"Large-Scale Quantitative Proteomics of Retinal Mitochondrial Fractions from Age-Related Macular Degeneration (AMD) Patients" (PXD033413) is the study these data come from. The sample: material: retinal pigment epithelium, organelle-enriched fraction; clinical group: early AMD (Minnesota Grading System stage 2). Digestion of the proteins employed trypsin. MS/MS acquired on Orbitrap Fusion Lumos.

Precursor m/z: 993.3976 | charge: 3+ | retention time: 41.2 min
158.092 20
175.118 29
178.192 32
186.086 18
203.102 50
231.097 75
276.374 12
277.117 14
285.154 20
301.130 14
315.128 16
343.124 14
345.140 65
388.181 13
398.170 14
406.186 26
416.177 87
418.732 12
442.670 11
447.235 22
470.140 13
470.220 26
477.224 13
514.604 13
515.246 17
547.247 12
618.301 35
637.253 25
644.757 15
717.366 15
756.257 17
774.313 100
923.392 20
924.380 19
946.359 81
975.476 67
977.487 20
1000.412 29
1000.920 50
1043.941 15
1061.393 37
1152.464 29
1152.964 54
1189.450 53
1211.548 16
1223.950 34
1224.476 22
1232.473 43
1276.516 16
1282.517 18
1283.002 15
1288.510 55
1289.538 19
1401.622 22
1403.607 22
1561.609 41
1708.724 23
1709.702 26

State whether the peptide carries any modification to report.
Yes - carbamidomethylation on C6, carbamidomethylation on C8, carbamidomethylation on C14, carbamidomethylation on C22 and carbamidomethylation on C25.

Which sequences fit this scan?
#1 TENAVC[Carbamidomethyl]GC[Carbamidomethyl]SPGHFC[Carbamidomethyl]IVQDGDHC[Carbamidomethyl]AAC[Carbamidomethyl]R - near certain

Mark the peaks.
y6 (774.313); b4 (416.177); y8 (946.359); b2 (231.097); b3 (345.140); y11 (1288.510); y20(2+)+i (1152.964); y10 (1189.450); y17(2+)+i (1000.920); a2 (203.102); y21(2+) (1232.473); y13 (1561.609); y9 (1061.393); y21-17(2+) (1223.950); y17(2+) (1000.412); y20(2+) (1152.464); y1 (175.118); y3 (406.186); y5 (637.253); y14 (1708.724); y12 (1401.622); y1-17 (158.092); internal NAV (285.154); y15(2+) (923.392); internal NA (186.086); b5 (515.246); internal ENA (315.128); y11(2+) (644.757); y18(2+) (1043.941); b4-18 (398.170); a4 (388.181); y4 (477.224)

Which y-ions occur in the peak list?
y1, y3, y4, y5, y6, y8, y9, y10, y11, y12, y13, y14, y15, y17, y18, y20 and y21.

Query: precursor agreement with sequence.
Taking 993.4000 as the calculated m/z, the error equals -2.4 ppm.

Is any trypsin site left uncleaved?
Zero.